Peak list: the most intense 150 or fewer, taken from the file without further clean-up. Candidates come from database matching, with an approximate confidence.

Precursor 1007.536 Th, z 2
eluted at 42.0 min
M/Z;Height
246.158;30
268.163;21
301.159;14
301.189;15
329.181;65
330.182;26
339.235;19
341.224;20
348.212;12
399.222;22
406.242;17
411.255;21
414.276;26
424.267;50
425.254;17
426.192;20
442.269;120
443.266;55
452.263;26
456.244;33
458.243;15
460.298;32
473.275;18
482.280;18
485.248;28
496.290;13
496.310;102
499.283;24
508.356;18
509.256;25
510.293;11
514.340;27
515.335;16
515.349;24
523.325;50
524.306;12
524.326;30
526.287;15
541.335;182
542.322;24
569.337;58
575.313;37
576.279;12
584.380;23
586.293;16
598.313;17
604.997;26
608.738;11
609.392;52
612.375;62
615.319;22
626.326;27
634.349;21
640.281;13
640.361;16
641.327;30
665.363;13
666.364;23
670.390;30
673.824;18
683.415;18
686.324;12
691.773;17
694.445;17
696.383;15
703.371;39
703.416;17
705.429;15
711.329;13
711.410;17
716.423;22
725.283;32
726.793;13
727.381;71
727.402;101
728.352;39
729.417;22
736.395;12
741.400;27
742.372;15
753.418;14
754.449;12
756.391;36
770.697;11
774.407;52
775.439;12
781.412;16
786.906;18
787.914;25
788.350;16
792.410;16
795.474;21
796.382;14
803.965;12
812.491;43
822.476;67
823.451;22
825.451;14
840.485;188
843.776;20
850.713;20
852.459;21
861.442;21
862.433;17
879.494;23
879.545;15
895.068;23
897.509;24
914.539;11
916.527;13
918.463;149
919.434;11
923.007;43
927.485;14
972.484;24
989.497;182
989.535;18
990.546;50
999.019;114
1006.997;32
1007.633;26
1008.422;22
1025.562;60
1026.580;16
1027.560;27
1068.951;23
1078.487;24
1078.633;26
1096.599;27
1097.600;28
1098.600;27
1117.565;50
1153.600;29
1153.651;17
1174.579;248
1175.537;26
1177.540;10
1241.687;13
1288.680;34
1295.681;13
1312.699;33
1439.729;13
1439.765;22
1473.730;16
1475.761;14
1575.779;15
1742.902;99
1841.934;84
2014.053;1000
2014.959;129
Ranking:
#1 TAVGLVADLGQAGSAQDLTAR	0.99
Chemical formula: C84H144N26O31; Theoretical neutral mass: 2013.0491 Da; Cleavages seen: 15 of 20; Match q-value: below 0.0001; From protein: D-xylose 1-dehydrogenase (CCNA_01345, A0A0H3C943); Protein positions: 63-83; Order not shown by the fragments: T1-V3, D17-T19, A20-R21
Fragment annotation:
246.158 y2
301.189 a4
329.181 b4
330.182 b4 iso1
399.222 internal LVAD
442.269 b5
443.266 y4-17
523.325 b6-18
524.326 b6-18 iso1
541.335 b6
575.313 y5
584.380 a7
612.375 b7
703.371 y6
727.402 b8
728.352 y15-18(2+)
756.391 y7-18
774.407 y7
786.906 y16(2+)
812.491 a9
822.476 b9-18
840.485 b9
861.442 y8
879.494 b10-18
897.509 b10
918.463 y9
972.484 y10-17
989.497 y10
999.019 precursor-17(2+)
1025.562 b11
1096.599 b12
1097.600 b12 iso1
1098.600 b12 iso2
1117.565 y11
1153.600 b13
1174.579 y12
1439.765 b16
1473.730 y15
1742.902 y18
2014.053 precursor

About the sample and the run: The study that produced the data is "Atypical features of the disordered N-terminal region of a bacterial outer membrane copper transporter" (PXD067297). Origin (species): Caulobacter vibrioides NA1000. Digestion of the proteins employed trypsin. Source instrument: timsTOF Pro.